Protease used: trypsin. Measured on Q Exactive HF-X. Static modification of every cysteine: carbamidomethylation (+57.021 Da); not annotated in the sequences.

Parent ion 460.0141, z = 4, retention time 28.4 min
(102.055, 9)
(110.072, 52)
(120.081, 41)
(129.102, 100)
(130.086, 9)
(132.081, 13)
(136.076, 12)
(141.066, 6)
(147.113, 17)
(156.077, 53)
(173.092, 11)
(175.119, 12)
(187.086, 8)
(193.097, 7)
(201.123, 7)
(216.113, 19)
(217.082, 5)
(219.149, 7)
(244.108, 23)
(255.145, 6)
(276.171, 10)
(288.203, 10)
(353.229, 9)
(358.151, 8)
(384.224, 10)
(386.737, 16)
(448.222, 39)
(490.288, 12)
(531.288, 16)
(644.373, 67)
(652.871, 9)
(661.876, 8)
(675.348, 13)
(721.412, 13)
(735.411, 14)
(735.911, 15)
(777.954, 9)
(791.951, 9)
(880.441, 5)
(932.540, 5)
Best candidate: RPVHLHRPELSFLVH
Confidence: good, 90%
Modifications: none
Elemental formula: C85H133N27O19
Monoisotopic mass: 1836.0271 Da
Cleavage: one end was not made by the enzyme
Stretches of unproven order: R1-V3, L5-S11
Annotated peaks:
mz,ion
102.055,E immonium
110.072,H immonium
120.081,F immonium
156.077,y_1
255.145,y_2
353.229,b_3
490.288,b_4
652.871,b_11-H2O++
661.876,b_11++
735.411,b_12++
735.911,b_12++ iso1
791.951,b_13++